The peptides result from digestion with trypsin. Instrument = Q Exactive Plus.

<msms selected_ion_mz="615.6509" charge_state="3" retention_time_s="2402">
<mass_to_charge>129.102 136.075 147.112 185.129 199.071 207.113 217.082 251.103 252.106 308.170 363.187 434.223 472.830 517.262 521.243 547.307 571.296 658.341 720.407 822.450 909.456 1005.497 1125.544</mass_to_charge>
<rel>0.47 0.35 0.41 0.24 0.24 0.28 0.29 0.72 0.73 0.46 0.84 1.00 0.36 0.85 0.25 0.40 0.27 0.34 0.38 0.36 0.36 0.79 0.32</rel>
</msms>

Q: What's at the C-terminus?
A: K, lysine.

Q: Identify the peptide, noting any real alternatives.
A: GIHPTTISESFQLASEK, very strong

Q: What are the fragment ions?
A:
| m/z | ion |
|---|---|
| 147.11 | y1 |
| 363.19 | y3 |
| 434.22 | y4 |
| 547.31 | y5 |
| 822.45 | y7 |
| 909.46 | y8 |
| 1125.54 | y10 |
| 308.17 | b3 |
| 720.41 | b7 |
| 129.10 | y1-H2O |
| 658.34 | y6-NH3 |
| 1005.50 | b10-H2O |
| 185.13 | int LA |
| 199.07 | int SE-H2O |
| 217.08 | int SE |

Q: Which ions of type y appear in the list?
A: y1, y3, y4, y5, y7, y8 and y10.

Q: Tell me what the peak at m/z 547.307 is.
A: The ion at m/z 547.307 is y5, corresponding to the last 5 residues (LASEK), charge 1+.